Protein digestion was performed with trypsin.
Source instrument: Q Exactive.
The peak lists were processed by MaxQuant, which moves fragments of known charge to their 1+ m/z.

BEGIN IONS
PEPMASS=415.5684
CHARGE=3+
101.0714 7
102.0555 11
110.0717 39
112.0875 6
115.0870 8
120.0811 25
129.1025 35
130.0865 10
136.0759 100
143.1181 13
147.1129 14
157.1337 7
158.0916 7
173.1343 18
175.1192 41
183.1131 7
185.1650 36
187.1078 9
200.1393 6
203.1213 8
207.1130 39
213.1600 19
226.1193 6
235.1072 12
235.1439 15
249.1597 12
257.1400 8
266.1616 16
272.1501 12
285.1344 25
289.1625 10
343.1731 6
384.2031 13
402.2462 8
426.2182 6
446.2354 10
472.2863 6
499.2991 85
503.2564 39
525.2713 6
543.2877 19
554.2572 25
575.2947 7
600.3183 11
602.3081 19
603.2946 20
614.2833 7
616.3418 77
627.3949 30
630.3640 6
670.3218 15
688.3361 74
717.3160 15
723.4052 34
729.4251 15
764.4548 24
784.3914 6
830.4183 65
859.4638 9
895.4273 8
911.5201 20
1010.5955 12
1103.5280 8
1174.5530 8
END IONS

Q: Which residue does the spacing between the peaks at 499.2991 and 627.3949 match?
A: The distance between the peaks is 128.0958, which fits the residue mass of lysine (K), 128.0950.

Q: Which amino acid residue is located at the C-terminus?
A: It is arginine (R).

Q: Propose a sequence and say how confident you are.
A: AYVFHKPIGGR (0.99)

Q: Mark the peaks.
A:
- 110.0717: H immonium
- 112.0875: R-NH3 immonium
- 120.0811: F immonium
- 136.0759: Y immonium
- 158.0916: y1-NH3
- 175.1192: y1
- 207.1130: a2
- 235.1072: b2
- 289.1625: y3
- 384.2031: int. VFH
- 402.2462: y4
- 499.2991: y5
- 627.3949: y6
- 764.4548: y7
- 911.5201: y8
- 1010.5955: y9